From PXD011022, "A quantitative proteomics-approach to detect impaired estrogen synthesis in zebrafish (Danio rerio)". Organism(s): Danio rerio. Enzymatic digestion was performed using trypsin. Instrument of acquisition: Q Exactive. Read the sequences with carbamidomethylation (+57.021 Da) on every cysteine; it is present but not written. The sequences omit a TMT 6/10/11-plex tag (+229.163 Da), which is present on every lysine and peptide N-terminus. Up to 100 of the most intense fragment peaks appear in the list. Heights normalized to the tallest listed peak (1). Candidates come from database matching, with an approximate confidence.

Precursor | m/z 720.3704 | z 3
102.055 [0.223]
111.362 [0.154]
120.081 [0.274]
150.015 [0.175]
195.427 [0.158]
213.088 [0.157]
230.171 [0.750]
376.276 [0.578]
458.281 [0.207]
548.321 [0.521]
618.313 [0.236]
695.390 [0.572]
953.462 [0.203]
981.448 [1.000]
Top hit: IDCFSEVPTSVFGDK, probability 0.90
Modifications: only the fixed ones | Backbone bonds with an ion: 6 of 14 | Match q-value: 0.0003 | Source protein: Nucleolar protein 56 (nop56, Q6DRE5) | Protein's organism: Danio rerio | Stretches of unproven order: I1-D2, F4-E6, V7-V11, G13-D14
Ions assigned:
- Imm-E, 102.055
- Imm-F, 120.081
- whole tag, 230.171
- y1, 376.276
- b2, 458.281
- y3, 548.321
- b3, 618.313
- y4, 695.390
- a6, 953.462
- b6, 981.448